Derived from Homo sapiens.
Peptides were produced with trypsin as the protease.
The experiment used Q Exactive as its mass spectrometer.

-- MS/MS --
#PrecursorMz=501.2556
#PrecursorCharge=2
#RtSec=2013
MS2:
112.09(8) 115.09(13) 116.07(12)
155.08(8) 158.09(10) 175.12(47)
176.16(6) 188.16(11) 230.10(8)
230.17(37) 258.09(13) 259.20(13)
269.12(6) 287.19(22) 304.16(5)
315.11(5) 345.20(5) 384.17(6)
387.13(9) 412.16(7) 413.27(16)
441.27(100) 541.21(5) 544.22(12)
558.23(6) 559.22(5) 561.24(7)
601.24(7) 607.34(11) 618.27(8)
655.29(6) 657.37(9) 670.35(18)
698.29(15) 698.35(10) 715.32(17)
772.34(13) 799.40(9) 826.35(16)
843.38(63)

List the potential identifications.
[TMT6plex]-GPGPC[Carbamidomethyl]ER - 98%

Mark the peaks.
- imm. R-NH3, 112.09
- PG internal, 155.08
- y1-NH3, 158.09
- y1, 175.12
- PC[Carbamidomethyl]-CO internal, 230.10
- intact tag, 230.17
- PC[Carbamidomethyl] internal, 258.09
- a1, 259.20
- b1, 287.19
- y2, 304.16
- GPC[Carbamidomethyl] internal, 315.11
- PC[Carbamidomethyl]E internal, 387.13
- PGPC[Carbamidomethyl] internal, 412.16
- a3, 413.27
- b3, 441.27
- PGPC[Carbamidomethyl]E internal, 541.21
- y4-NH3, 544.22
- y4, 561.24
- y5-NH3, 601.24
- y5, 618.27
- a5, 670.35
- y6-NH3, 698.29
- b5, 698.35
- y6, 715.32

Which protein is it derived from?
Sequestosome-1 (SQSTM1, Q13501), residues 40 to 46.

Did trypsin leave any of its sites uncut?
There are none.

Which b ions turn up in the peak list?
b1, b3 and b5.

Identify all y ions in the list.
y1, y2, y4, y5 and y6.